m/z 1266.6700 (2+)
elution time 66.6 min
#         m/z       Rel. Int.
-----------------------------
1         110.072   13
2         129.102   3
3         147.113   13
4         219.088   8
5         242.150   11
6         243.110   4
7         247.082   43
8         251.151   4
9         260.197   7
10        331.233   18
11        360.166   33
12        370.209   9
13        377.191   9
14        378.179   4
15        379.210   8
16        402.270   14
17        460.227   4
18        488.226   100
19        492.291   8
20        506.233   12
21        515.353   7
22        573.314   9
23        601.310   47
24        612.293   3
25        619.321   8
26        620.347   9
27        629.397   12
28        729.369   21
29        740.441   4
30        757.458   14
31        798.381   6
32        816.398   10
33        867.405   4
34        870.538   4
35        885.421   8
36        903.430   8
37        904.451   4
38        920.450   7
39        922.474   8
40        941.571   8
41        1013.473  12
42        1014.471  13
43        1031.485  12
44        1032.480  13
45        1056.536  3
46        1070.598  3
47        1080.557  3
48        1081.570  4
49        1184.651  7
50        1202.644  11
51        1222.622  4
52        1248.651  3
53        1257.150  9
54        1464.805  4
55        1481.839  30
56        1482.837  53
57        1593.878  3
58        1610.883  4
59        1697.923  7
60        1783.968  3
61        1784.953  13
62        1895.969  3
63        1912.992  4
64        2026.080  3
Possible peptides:
1. QHLQIQSSQ[+0.9840]PSLNEAIQNLAAIK, probability 0.65
2. QHLQIQSSQPSLN[+0.9840]EAIQNLAAIK, probability 0.25
Protein: Glycine N-acyltransferase (GLYAT, Q6IB77)
Position in protein: 100-122
Species: Homo sapiens
Observed mass: 2531.325 Da
Fragment matches for the first candidate:
ion	m/z
y1	147.113
y2	260.197
y3	331.233
y4	402.270
y5	515.353
y6	629.397
y7	757.458
y8	870.538
y9	941.571
y11	1184.651
y14	1481.839
y15	1610.883
y16	1697.923
y17	1784.953
y18	1912.992
y19	2026.080
y22^2	1202.644
b3	379.210
b5	620.347
b8	922.474
y1-18	129.102
y7-17	740.441
y14-17	1464.805
y18-17	1895.969
b8-18	904.451
int QIQ	370.209
int HLQI	492.291
H immonium	110.072
y14 isotope	1482.837

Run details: This sample is of Homo sapiens origin. The sample: run type: fraction series; material: kidney cortex biopsy, pooled; fraction: gel slice 16. The enzyme used for digestion was trypsin. Source instrument: Q Exactive HF.